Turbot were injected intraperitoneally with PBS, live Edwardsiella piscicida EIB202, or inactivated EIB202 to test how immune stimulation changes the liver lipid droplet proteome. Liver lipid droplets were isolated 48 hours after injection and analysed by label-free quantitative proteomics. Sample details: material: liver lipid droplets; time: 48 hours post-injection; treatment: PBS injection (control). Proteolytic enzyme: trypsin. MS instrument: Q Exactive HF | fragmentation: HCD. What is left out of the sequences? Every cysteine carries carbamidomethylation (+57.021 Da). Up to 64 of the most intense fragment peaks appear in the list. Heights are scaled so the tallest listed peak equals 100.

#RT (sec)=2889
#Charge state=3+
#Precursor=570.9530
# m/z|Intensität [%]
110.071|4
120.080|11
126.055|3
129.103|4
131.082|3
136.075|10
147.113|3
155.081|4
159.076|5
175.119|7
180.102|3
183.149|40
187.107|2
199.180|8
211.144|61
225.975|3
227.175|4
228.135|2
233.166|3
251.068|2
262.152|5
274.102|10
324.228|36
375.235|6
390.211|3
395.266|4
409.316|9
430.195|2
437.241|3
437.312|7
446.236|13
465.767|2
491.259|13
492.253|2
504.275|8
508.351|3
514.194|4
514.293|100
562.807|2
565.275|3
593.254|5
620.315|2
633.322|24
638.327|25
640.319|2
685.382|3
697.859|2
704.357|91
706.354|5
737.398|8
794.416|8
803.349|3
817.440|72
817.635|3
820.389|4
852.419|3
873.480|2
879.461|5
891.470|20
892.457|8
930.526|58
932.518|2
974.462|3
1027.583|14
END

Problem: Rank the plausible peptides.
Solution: TGDVGYLNPGVFTQSR
Conf.: confident

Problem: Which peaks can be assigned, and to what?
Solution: y5 (638.327), y8 (891.470), y4 (491.259), y8^2+ (446.236), immonium F (120.080), immonium Y (136.075), b3 (274.102), y6 (737.398), y7 (794.416), y1 (175.119), b7 (706.354), b6 (593.254), y2 (262.152), b2 (159.076), b8 (820.389), prec-NH3^3+ (565.275), a2 (131.082), b8-NH3 (803.349), y3 (390.211), y8-H2O^2+ (437.241), b10 (974.462), y5-H2O (620.315), b5 (430.195)

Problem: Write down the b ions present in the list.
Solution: b2, b3, b5, b6, b7, b8 and b10.

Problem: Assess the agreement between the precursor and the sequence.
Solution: The calculated m/z is 570.9530, so the error is -0.1 ppm.